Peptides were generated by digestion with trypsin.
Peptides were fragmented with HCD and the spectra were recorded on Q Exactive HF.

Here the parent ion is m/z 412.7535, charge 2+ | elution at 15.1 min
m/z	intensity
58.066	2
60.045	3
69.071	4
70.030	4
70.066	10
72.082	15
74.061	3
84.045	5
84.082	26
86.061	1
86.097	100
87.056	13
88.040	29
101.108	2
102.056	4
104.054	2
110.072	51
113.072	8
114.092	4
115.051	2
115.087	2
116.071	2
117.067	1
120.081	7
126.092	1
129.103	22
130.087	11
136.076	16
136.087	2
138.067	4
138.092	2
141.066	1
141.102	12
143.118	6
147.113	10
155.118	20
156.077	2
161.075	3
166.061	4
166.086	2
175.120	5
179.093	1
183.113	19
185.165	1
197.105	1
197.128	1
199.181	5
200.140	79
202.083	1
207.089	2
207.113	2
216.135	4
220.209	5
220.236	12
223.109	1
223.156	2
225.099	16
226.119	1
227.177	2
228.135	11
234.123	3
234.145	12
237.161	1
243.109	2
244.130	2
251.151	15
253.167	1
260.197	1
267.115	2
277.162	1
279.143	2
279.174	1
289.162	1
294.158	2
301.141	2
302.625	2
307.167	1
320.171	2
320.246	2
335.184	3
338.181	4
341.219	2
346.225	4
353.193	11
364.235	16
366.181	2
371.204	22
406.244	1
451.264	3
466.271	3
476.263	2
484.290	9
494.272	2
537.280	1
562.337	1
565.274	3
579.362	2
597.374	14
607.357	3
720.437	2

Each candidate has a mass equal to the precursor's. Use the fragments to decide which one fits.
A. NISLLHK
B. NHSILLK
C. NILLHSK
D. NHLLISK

C
Looking at matched b and y ions, we get 3 for A, 2 for B, 7 for C and 2 for D.

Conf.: probable
Fragment matches:
86.10  Imm-L/I
200.14  a2
110.07  Imm-H
84.08  Imm-K-NH3
371.20  y3
129.10  y1-H2O
225.10  internal HS
364.24  internal LLH
251.15  internal LH
597.37  y5
87.06  a1
234.15  y2
228.14  b2
130.09  y1-NH3
353.19  y3-H2O
147.11  y1
484.29  y4
199.18  internal IL-CO
338.18  internal LHS
216.14  y2-H2O
451.26  internal LLHS
60.05  Imm-S
227.18  internal IL
320.17  internal LHS-H2O
341.22  b3
579.36  y5-H2O
207.09  internal HS-H2O
223.16  internal LH-CO
101.11  Imm-K
197.11  internal HS-CO